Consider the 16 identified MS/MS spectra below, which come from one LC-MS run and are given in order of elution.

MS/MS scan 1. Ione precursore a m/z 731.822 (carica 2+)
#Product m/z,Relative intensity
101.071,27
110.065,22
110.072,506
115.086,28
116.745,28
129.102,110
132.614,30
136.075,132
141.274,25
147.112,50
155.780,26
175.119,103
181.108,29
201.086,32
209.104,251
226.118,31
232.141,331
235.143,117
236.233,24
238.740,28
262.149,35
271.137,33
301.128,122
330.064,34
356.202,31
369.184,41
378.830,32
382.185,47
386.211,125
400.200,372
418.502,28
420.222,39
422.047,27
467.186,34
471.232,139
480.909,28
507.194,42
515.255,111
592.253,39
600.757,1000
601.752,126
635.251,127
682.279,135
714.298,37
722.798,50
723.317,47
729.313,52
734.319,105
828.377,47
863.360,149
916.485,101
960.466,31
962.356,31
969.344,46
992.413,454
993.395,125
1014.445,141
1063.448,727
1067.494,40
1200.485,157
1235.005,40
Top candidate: VYHAEEVQC(cam)DGR - 0.99
Ions assigned: 101.071: immonium Q, 110.072: immonium H, 136.075: immonium Y, 175.119: y1, 181.108: internal-HA-28, 201.086: internal-AE, 209.104: internal-HA, 232.141: y2, 235.143: a2, 301.128: internal-YH, 382.185: b3-18, 400.200: b3, 467.186: internal-HAEE, 471.232: b4, 507.194: y4, 592.253: y10-17^2, 600.757: y10^2, 635.251: y5, 682.279: y11^2, 722.798: precursor-18^2, 723.317: precursor-17^2, 729.313: b6, 734.319: y6, 828.377: b7, 863.360: y7, 992.413: y8, 1063.448: y9, 1200.485: y10

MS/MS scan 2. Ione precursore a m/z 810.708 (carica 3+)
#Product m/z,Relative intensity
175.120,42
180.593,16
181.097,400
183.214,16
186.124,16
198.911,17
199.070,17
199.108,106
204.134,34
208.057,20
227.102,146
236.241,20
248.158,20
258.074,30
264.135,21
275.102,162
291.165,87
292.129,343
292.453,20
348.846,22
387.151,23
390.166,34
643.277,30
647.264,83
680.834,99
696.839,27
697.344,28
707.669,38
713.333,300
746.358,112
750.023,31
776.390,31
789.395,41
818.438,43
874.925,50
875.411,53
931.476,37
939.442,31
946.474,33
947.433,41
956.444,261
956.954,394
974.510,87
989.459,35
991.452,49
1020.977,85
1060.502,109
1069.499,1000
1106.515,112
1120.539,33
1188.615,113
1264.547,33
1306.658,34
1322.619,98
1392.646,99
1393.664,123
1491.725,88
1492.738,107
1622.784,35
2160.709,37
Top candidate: YQPEYQEVSTEEQREEISGK via the M+1 peak - 0.90
Ions assigned: 186.124: y2-18, 199.108: internal-PE-28, 204.134: y2, 227.102: internal-PE, 264.135: a2, 275.102: b2-17, 291.165: y3, 292.129: b2, 387.151: internal-EEQ, 390.166: internal-PEY, 647.264: internal-PEYQE, 696.839: y12^2, 697.344: y12^2 13C, 713.333: y18^3, 746.358: y13^2, 818.438: y7, 874.925: y15^2, 947.433: y16-18^2, 956.444: y16^2, 956.954: y16^2 13C, 1020.977: y17^2, 1060.502: y18-18^2, 1069.499: y18^2, 1392.646: y12, 1491.725: y13, 1492.738: y13 13C

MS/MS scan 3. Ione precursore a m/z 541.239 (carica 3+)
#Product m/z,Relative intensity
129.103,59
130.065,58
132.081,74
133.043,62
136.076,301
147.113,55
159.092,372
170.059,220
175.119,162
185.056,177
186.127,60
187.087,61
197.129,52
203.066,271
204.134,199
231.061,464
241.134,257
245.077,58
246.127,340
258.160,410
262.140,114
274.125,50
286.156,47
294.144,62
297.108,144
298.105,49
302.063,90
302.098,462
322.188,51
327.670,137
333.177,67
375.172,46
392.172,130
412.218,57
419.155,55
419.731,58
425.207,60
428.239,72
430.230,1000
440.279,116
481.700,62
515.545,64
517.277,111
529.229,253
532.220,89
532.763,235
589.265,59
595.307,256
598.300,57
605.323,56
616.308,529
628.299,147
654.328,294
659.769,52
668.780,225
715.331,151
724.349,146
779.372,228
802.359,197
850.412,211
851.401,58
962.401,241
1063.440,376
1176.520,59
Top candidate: WVC(cam)LTC(cam)SSVHC(cam)GR - 0.99
Ions assigned: 133.043: immonium C(cam), 159.092: immonium W, 175.119: y1, 258.160: a2, 286.156: b2, 375.172: internal-C(cam)LT, 392.172: y3, 481.700: y8^2, 529.229: y4, 532.220: y9^2, 628.299: y5, 659.769: y11-18^2, 668.780: y11^2, 715.331: y6, 802.359: y7, 962.401: y8, 1063.440: y9, 1176.520: y10
Likely interfering peptide: DDAYWPEGK, charge 2, m/z 540.74; its peaks: 147.113: y1, 204.134: y2, 231.061: b2, 302.098: b3, 333.177: y3, 430.230: y4, 616.308: y5, 779.372: y6, 850.412: y7

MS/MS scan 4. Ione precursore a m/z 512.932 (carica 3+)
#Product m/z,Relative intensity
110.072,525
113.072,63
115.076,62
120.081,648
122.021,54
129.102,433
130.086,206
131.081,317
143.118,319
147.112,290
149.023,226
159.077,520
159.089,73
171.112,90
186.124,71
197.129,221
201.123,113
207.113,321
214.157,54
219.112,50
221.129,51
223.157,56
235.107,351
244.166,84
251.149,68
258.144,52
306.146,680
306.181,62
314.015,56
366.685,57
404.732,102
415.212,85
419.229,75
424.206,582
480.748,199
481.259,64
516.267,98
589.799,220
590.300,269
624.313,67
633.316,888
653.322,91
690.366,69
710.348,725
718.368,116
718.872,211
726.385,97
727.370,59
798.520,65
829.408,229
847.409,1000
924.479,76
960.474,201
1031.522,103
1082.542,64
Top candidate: TGISFAIHGNFSGTK - 0.99
Ions assigned: 110.072: immonium H, 120.081: immonium F, 129.102: y1-18, 130.086: y1-17, 131.081: a2, 143.118: internal-GI-28, 147.112: y1, 159.077: b2, 171.112: internal-GI, 201.123: internal-IS, 207.113: internal-SF-28, 219.112: internal-FA, 235.107: internal-SF, 244.166: a3, 251.149: internal-IH, 258.144: internal-GIS, 306.146: internal-SFA, 419.229: internal-ISFA, 424.206: y8^2, 480.748: y9^2, 516.267: y10^2, 589.799: y11^2, 590.300: y11^2 13C, 624.313: y12-18^2, 633.316: y12^2, 653.322: y6, 710.348: y7, 718.368: y14^2, 829.408: y8-18, 847.409: y8, 960.474: y9, 1031.522: y10

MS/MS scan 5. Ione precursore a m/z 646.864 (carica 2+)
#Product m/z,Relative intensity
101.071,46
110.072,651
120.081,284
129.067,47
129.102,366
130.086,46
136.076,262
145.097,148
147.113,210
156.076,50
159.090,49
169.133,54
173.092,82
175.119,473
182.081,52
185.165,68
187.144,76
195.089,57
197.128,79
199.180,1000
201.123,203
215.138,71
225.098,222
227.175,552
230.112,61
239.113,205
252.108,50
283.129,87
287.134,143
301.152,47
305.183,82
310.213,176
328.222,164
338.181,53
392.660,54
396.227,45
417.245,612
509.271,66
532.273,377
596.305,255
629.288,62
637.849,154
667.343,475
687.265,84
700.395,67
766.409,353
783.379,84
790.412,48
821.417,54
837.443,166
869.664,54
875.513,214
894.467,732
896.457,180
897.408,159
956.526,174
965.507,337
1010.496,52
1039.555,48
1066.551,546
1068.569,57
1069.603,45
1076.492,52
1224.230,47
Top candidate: LLTAGAVASGFSAK - 0.99
Ions assigned: 101.071: internal-AG-28, 120.081: immonium F, 129.067: internal-AG, 129.102: y1-18, 130.086: y1-17, 145.097: internal-TA-28, 147.113: y1, 173.092: internal-TA, 187.144: internal-LT-28, 197.128: internal-LT-18, 199.180: a2, 201.123: y2-17, 215.138: internal-LT, 227.175: b2, 230.112: internal-TAG, 301.152: internal-TAGA, 305.183: y3, 310.213: b3-18, 328.222: b3, 509.271: y5, 596.305: y6, 667.343: y7, 766.409: y8, 837.443: y9, 894.467: y10, 965.507: y11, 1066.551: y12

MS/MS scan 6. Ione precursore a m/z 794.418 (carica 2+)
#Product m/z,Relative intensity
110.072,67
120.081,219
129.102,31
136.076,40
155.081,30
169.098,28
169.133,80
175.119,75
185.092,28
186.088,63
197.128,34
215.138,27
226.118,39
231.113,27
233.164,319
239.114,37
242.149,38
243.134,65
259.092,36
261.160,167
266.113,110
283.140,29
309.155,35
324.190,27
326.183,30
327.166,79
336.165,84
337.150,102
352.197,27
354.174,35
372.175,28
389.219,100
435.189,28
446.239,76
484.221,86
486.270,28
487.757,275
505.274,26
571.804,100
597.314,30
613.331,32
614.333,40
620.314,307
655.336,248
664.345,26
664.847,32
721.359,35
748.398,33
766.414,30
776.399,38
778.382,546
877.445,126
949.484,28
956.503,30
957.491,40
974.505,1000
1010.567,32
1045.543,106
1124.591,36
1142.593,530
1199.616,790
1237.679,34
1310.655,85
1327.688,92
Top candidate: FLQGPAPVGTPSFNR - 0.99
Ions assigned: 120.081: immonium F, 155.081: internal-GP, 169.098: internal-PA, 169.133: internal-PV-28, 175.119: y1, 185.092: internal-PS, 186.088: internal-QG, 197.128: internal-PV, 226.118: internal-GPA, 233.164: a2, 242.149: internal-LQ, 261.160: b2, 283.140: internal-QGP, 389.219: b3, 446.239: b4, 487.757: y9^2, 571.804: y11^2, 614.333: b6, 620.314: y5, 655.336: y13-18^2, 664.345: y13^2, 664.847: y13^2 13C, 721.359: y6, 778.382: y7, 877.445: y8, 956.503: y9-18, 957.491: y9-17, 974.505: y9, 1045.543: y10, 1124.591: y11-18, 1142.593: y11, 1199.616: y12, 1310.655: y13-17, 1327.688: y13

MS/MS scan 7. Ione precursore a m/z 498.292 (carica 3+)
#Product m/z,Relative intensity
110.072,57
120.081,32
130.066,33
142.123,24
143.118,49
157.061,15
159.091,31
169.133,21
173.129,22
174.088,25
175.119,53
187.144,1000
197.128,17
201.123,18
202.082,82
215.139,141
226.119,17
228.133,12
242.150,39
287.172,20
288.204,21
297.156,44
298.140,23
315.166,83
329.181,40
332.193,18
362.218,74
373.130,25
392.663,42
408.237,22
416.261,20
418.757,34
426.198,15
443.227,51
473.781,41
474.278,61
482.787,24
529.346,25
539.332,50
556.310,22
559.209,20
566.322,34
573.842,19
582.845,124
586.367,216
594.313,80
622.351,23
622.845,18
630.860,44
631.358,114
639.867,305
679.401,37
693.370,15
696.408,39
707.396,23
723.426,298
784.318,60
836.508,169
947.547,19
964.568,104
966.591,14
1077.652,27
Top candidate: TLNSLQLHGLQLR - 0.99
Ions assigned: 110.072: immonium H, 173.129: internal-SL-28, 174.088: internal-NS-28, 175.119: y1, 187.144: a2, 197.128: b2-18, 201.123: internal-SL, 202.082: internal-NS, 215.139: b2, 228.133: internal-LN, 242.150: internal-LQ, 288.204: y2, 297.156: internal-LNS-18, 315.166: internal-LNS, 329.181: b3, 362.218: y6^2, 416.261: y3, 418.757: y7^2, 443.227: internal-NSLQ, 474.278: y8-17^2, 482.787: y8^2, 529.346: y4, 539.332: y9^2, 573.842: y10-18^2, 582.845: y10^2, 586.367: y5, 630.860: y11-18^2, 631.358: y11-17^2, 639.867: y11^2, 696.408: y12^2, 723.426: y6, 836.508: y7, 947.547: y8-17, 964.568: y8, 1077.652: y9

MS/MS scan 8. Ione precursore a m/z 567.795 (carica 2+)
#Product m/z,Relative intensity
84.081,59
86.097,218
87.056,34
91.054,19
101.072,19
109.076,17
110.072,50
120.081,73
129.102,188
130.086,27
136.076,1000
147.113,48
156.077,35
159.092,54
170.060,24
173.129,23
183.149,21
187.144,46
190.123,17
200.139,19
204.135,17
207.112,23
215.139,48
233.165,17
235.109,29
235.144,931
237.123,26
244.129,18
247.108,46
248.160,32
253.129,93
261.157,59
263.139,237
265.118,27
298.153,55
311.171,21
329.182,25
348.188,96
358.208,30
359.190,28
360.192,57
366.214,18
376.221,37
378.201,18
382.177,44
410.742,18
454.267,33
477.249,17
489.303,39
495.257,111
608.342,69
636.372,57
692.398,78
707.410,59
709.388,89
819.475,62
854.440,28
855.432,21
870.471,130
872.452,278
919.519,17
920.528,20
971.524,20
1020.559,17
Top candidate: YVYTLFSNK - 0.99
Ions assigned: 84.081: immonium K-17, 86.097: immonium L/I, 87.056: immonium N, 120.081: immonium F, 129.102: y1-18, 130.086: y1-17, 136.076: immonium Y, 147.113: y1, 187.144: internal-TL-28, 207.112: internal-FS-28, 215.139: internal-TL, 235.109: internal-FS, 235.144: a2, 237.123: internal-YT-28, 244.129: y2-17, 247.108: internal-YT-18, 261.157: y2, 263.139: b2, 265.118: internal-YT, 348.188: y3, 360.192: internal-YTL-18, 378.201: internal-YTL, 477.249: y4-18, 495.257: y4, 608.342: y5, 709.388: y6, 854.440: y7-18, 855.432: y7-17, 872.452: y7, 971.524: y8

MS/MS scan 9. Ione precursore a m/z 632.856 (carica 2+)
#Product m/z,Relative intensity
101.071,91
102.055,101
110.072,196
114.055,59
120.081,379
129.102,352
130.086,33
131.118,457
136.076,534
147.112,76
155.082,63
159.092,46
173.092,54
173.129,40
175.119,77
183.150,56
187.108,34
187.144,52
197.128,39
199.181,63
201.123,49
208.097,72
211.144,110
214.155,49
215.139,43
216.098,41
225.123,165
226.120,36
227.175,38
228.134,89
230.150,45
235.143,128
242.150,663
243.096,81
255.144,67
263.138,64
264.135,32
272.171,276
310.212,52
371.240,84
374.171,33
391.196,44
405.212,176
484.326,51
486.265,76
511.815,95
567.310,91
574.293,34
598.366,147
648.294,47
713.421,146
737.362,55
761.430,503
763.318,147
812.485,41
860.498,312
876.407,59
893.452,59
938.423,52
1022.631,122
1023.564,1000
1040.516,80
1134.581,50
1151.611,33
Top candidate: LQYVYNLVPR - 0.99
Ions assigned: 101.071: immonium Q, 136.076: immonium Y, 175.119: y1, 197.128: internal-VP, 214.155: a2, 225.123: b2-17, 228.134: internal-NL, 235.143: internal-YV-28, 242.150: b2, 255.144: y2-17, 263.138: internal-YV, 272.171: y2, 310.212: internal-LVP, 371.240: y3, 391.196: internal-QYV, 405.212: b3, 484.326: y4, 598.366: y5, 761.430: y6, 860.498: y7, 1023.564: y8, 1151.611: y9
Likely interfering peptide: ILFGVYGDVQR, charge 2, m/z 633.84; its peaks: 227.175: b2, 574.293: y5, 737.362: y6, 893.452: y8, 1040.516: y9

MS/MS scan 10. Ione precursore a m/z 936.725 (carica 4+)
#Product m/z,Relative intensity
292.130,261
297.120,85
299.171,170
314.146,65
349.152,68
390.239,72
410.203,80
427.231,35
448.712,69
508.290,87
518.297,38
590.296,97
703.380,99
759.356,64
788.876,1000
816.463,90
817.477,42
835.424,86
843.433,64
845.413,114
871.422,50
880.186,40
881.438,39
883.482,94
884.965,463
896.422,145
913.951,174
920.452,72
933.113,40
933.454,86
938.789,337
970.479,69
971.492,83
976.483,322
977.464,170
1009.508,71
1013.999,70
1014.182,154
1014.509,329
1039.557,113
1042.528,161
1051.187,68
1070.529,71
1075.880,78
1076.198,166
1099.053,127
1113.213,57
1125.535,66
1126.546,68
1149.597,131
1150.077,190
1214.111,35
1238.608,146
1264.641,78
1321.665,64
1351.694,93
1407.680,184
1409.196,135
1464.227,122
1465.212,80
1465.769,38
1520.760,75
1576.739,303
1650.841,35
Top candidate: LIYQGQLLGDDTQTLGSLHLPPNC(cam)VLHC(cam)HVSTR via the M+1 peak - 0.90
Ions assigned: 292.130: internal-YQ, 299.171: internal-GQL, 314.146: internal-QGQ, 349.152: internal-YQG, 390.239: b3, 427.231: internal-QGQL, 448.712: y7^2, 518.297: b4, 703.380: b6, 759.356: y6, 788.876: y13^2, 816.463: b7, 845.413: y14^2, 881.438: y23^3, 896.422: y7, 913.951: y15^2, 938.789: y25^3, 970.479: y16^2, 976.483: y26^3, 1009.508: y8, 1013.999: y17^2, 1014.182: y27^3, 1014.509: y27^3 13C, 1042.528: y18^2, 1075.880: y29^3, 1099.053: y19^2, 1149.597: y20^2, 1321.665: y23^2, 1407.680: y25^2, 1464.227: y26^2, 1520.760: y27^2, 1576.739: y13

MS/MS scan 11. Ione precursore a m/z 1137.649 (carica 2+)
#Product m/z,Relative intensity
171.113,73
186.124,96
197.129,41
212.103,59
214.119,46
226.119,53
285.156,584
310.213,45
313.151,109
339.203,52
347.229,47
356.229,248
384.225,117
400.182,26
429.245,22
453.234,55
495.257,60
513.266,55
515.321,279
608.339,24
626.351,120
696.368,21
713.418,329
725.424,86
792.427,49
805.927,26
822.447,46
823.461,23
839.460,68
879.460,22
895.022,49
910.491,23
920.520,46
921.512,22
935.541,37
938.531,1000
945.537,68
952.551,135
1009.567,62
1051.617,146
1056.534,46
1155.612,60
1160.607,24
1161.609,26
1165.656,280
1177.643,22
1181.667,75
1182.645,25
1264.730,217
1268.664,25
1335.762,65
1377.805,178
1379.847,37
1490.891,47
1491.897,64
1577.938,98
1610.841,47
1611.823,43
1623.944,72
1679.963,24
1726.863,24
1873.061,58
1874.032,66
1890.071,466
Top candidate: VANVPNTSLLVNIPQPTPASLK via the M+1 peak - 0.90
Ions assigned: 171.113: b2, 186.124: internal-NV-28, 197.129: internal-VP, 212.103: internal-PN, 214.119: internal-NV, 226.119: internal-PQ, 285.156: b3, 313.151: internal-PNT, 339.203: internal-IPQ, 347.229: y3, 356.229: a4, 384.225: b4, 400.182: internal-PNTS, 513.266: internal-PNTSL, 515.321: y5, 626.351: internal-PNTSLL, 696.368: b7, 713.418: y7, 823.461: y8-18, 879.460: b9-17, 920.520: y9-18, 921.512: y9-17, 938.531: y9, 945.537: y18^2, 1009.567: b10, 1051.617: y10, 1165.656: y11, 1264.730: y12, 1335.762: b13, 1377.805: y13, 1490.891: y14, 1491.897: y14 13C, 1577.938: y15, 1873.061: y18-17, 1890.071: y18

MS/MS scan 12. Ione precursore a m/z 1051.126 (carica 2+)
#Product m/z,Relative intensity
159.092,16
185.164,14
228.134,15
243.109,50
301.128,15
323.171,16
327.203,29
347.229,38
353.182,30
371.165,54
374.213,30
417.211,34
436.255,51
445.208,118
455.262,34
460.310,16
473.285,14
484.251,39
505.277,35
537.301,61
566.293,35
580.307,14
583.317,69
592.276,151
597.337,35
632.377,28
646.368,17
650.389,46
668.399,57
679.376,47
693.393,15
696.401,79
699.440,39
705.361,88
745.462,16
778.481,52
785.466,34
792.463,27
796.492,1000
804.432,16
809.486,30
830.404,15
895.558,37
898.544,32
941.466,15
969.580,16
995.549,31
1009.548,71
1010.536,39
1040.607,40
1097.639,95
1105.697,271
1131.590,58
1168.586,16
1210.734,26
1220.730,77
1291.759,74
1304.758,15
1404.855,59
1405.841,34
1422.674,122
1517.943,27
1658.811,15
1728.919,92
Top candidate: LVNQQLLADPLVPPQLTIK via the M+1 peak - 0.90
Ions assigned: 185.164: a2, 243.109: internal-NQ, 323.171: internal-PPQ, 327.203: b3, 371.165: internal-NQQ, 436.255: internal-PPQL, 455.262: b4, 484.251: internal-NQQL, 537.301: internal-PPQLT, 566.293: b5-17, 583.317: b5, 632.377: internal-PLVPPQ, 650.389: internal-PPQLTI, 679.376: b6-17, 696.401: b6, 699.440: y6, 778.481: y7-18, 792.463: b7-17, 796.492: y7, 809.486: b7, 895.558: y8, 995.549: b9, 1105.697: y10, 1220.730: y11, 1291.759: y12, 1304.758: b12, 1404.855: y13, 1517.943: y14

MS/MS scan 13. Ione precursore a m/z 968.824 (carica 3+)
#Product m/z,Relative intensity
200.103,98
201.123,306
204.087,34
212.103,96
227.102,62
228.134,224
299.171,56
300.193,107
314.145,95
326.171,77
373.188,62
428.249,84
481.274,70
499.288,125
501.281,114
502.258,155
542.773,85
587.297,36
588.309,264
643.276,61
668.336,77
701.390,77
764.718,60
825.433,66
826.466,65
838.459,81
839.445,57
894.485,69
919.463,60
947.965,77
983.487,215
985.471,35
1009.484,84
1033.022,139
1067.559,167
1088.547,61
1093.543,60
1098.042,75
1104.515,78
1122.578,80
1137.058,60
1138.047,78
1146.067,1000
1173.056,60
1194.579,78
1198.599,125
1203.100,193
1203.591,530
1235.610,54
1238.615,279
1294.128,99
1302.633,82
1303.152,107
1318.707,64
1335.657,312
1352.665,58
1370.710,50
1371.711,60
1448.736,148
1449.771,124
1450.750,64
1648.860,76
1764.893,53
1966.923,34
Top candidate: SLVQANPEVAMDSIIHMTQHISPTQR via the M+1 peak - 0.90
Ions assigned: 200.103: internal-QA, 201.123: b2, 212.103: internal-NP, 227.102: internal-PE, 228.134: internal-VQ, 299.171: internal-VQA, 300.193: b3, 314.145: internal-QAN, 326.171: internal-PEV, 428.249: b4, 481.274: b5-18, 499.288: b5, 501.281: y4, 588.309: y5, 643.276: internal-PEVAMD, 668.336: y11^2, 701.390: y6, 838.459: y7, 947.965: y16^2, 983.487: y17^2, 1033.022: y18^2, 1067.559: y9, 1088.547: y19-18^2, 1122.578: b11-18, 1137.058: y20-18^2, 1146.067: y20^2, 1194.579: y21-17^2, 1198.599: y10, 1203.100: y21^2, 1238.615: y22^2, 1294.128: y23-17^2, 1302.633: y23^2, 1335.657: y11, 1448.736: y12, 1648.860: y14

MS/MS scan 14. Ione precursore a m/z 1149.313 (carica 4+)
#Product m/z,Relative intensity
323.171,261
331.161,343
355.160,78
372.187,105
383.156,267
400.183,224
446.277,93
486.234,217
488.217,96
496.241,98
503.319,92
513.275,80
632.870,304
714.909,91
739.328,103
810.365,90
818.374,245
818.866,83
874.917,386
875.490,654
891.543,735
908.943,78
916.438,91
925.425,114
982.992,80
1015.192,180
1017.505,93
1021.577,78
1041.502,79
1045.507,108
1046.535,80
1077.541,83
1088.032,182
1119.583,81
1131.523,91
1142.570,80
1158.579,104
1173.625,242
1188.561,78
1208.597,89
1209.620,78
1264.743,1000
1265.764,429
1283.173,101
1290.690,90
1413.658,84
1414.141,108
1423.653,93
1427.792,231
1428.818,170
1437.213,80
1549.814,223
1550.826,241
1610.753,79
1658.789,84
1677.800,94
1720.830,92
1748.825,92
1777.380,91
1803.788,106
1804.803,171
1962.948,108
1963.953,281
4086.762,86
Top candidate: QDGVLQDWVIDDC(cam)IGNWWRPN(deam)FEPPQYPYIPAHITKPK - 0.85
Ions assigned: 323.171: internal-PPQ, 372.187: a4, 383.156: b4-17, 400.183: b4, 446.277: y8^2, 486.234: internal-PPQY, 496.241: b5-17, 513.275: b5, 632.870: y11^2, 739.328: b7-17, 875.490: y15^2, 891.543: y8, 1041.502: b9, 1119.583: y19^2, 1264.743: y11, 1290.690: y21^2, 1414.141: b23-18^2, 1427.792: y12, 1720.830: y28^2, 1777.380: y29^2

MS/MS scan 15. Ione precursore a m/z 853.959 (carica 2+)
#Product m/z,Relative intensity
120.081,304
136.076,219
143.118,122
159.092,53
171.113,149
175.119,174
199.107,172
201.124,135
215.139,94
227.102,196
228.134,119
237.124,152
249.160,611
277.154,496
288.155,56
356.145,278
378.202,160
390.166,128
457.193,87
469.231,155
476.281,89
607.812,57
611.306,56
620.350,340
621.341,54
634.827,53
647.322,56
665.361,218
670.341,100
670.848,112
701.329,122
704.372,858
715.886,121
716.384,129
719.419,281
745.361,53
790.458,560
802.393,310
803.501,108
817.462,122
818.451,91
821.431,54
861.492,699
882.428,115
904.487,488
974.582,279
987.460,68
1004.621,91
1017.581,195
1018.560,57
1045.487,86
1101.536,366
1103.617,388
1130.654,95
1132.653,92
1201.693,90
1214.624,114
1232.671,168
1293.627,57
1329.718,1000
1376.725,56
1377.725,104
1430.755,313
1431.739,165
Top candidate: YITPEELAAVANFIR - 0.99
Ions assigned: 120.081: immonium F, 136.076: immonium Y, 143.118: internal-AV-28, 171.113: internal-AV, 175.119: y1, 199.107: internal-TP, 215.139: internal-IT, 227.102: internal-PE, 249.160: a2, 277.154: b2, 356.145: internal-PEE, 378.202: b3, 457.193: internal-TPEE, 469.231: internal-PEEL, 611.306: internal-PEELAA, 620.350: y5, 665.361: y12^2, 715.886: y13^2, 716.384: y13^2 13C, 719.419: y6, 790.458: y7, 861.492: y8, 974.582: y9, 1103.617: y10, 1232.671: y11, 1329.718: y12, 1430.755: y13

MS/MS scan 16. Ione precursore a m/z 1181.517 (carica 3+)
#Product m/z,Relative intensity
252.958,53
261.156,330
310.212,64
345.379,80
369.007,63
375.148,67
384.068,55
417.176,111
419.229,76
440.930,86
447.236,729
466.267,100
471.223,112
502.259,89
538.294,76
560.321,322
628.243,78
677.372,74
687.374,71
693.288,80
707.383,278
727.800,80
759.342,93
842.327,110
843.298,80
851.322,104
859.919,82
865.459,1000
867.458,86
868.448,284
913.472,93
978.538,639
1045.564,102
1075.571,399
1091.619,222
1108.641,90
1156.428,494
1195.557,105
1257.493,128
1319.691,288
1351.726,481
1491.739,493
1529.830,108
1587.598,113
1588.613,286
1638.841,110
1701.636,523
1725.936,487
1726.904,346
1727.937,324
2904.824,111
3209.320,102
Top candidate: (ac)-MGWGEEYM(ox)GYTNTDNPFGDNNLLGTFIWNK - 0.85; (ac)-M(ox)GWGEEYMGYTNTDNPFGDNNLLGTFIWNK - 0.05
Ions assigned for the leading candidate: 261.156: y2, 417.176: internal-PFGD, 419.229: internal-LGTF, 447.236: y3, 560.321: y4, 707.383: y5, 859.919: y15-17^2, 865.459: y7, 868.448: y15^2, 978.538: y8, 1091.619: y9, 1319.691: y11, 1491.739: y13, 1638.841: y14

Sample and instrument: Origin (species): Homo sapiens. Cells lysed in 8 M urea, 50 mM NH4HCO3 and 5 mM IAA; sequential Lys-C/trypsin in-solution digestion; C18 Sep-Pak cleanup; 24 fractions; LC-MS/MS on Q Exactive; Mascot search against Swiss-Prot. Recorded for this sample: run type: fraction series; strain: Hep3B; material: cells; health: hepatocellular carcinoma; method: Q Exactive, data-dependent LC-MS/MS; fraction: fraction 16. Fragment ions were generated by HCD.